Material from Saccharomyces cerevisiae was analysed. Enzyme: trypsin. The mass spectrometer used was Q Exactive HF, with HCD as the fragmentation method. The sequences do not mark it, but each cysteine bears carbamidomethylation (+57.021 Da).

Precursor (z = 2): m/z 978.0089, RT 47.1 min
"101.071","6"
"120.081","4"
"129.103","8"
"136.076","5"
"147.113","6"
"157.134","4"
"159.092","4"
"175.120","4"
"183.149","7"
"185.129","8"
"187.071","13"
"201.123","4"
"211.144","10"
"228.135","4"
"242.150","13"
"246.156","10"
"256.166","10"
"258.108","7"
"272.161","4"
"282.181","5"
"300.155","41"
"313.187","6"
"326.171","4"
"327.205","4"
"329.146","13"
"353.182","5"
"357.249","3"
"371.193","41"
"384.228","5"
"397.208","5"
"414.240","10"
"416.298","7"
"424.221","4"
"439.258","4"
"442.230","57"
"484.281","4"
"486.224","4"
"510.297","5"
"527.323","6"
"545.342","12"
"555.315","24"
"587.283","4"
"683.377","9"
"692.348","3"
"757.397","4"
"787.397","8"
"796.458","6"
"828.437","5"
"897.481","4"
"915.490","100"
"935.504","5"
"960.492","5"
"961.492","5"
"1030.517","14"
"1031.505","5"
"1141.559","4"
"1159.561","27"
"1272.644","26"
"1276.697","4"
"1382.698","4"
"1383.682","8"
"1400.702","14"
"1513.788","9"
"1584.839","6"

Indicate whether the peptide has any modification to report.
Nope.

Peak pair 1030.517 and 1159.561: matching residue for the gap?
Subtraction gives 129.044, which matches the residue mass of glutamate (E) (129.043).

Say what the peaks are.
{"y8": 915.490, "b5": 442.230, "b4": 371.193, "b3": 300.155, "y10": 1159.561, "y11": 1272.644, "b6": 555.315, "y9": 1030.517, "y12": 1400.702, "b2": 187.071, "internal-LQ": 242.150, "y4": 545.342, "internal-ALA": 256.166, "y13": 1513.788, "b7": 683.377, "y12-NH3": 1383.682, "y1-H2O": 129.103, "internal-AL": 185.129, "y3": 416.298, "internal-ALQ": 313.187, "a6": 527.323, "y1": 147.113, "immonium Q": 101.071, "b8": 796.458, "b4-H2O": 353.182, "y15^2": 828.437, "y13^2": 757.397, "b5-H2O": 424.221, "internal-ALAA": 327.205, "a3": 272.161, "y8-H2O": 897.481, "y10-H2O": 1141.559, "y12-H2O": 1382.698, "internal-QIED": 486.224, "internal-AL-CO": 157.134, "y12-NH3^2": 692.348}

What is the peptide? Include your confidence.
- DALAALQIEDPSADELRK (confidence 99%)

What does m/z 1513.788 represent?
m/z 1513.788 = y13; the last 13 residues (LQIEDPSADELRK), charge 1+.

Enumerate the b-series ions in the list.
b2, b3, b4, b5, b6, b7 and b8.

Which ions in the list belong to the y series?
y1, y3, y4, y8, y9, y10, y11, y12, y13 and y15.